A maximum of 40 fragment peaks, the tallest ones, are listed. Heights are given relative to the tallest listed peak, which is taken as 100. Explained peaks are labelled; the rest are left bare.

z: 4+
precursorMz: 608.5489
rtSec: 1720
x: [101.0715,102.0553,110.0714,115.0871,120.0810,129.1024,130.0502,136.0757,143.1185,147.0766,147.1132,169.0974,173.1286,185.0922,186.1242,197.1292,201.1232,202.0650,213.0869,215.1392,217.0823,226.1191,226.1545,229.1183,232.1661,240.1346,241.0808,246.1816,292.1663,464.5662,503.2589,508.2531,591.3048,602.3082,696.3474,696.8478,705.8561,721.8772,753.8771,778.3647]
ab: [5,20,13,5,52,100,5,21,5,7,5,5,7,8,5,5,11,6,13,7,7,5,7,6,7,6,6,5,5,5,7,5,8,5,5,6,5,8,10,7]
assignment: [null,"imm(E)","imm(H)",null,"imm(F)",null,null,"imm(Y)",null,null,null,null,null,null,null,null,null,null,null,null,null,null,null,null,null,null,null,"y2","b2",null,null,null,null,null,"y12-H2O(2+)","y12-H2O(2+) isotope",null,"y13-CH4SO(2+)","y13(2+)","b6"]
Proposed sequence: YKVEEEFPDLSKHNNHM[+15.9949]AKV (fairly confident, 90%)
PTMs: oxidation on M17
Elemental formula: C107H163N29O34S
Theoretical neutral mass: 2430.1638 Da
Precursor error: +1.1 ppm
Share of listed intensity explained: 36%
Source protein: creatine kinase (C7ASM1)
Residues: 14-33
Observed mass: 2430.166 Da
Residues the ladder does not order: Y1-K2, V3-E6, P8-A18, K19-V20

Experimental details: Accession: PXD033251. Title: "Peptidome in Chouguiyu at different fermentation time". The sample was sourced from Siniperca chuatsi. The study profiles the peptidome of Chouguiyu, a traditional fermented mandarin fish, after 0, 4 and 8 days of fermentation, with three samples per time point. It aims to identify ACE inhibitory peptides, their precursor proteins, and the microbes whose proteases may form them. Recorded for this sample: material: fermented fish (Chouguiyu); treatment: spontaneous fermentation; time: 8 days fermentation; extract: peptide extract (0.01 M HCl, ethanol deproteinised). Undigested sample; no protease applied. How were the spectra acquired? On Q Exactive HF, using HCD.